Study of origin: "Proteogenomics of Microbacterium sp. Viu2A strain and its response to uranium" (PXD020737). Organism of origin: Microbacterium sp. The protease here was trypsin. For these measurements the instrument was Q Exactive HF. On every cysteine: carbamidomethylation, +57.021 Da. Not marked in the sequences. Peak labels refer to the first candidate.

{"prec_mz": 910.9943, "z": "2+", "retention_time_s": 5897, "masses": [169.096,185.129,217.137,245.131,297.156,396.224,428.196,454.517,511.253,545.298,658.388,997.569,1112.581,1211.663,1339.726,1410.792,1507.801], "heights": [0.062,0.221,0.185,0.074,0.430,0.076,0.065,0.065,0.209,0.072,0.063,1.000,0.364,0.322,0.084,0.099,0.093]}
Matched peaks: 545.298: y(4); 658.388: y(5) +L; 997.569: y(8) +PEL; 1112.581: y(9) +D; 1211.663: y(10) +V; 1339.726: y(11) +Q; 1507.801: y(13) +PA; 185.129: b(2) +LA; 169.096: internal-PA; 297.156: internal-PAQ; 396.224: internal-PAQV; 511.253: internal-PAQVD
Peptide call: LAEPAQVDPELLEQLR
How sure: high
Modifications: none | Neutral mass: 1819.974 Da | Order not shown by the fragments: L1-A2, P4-A5, P9-L11, E13-R16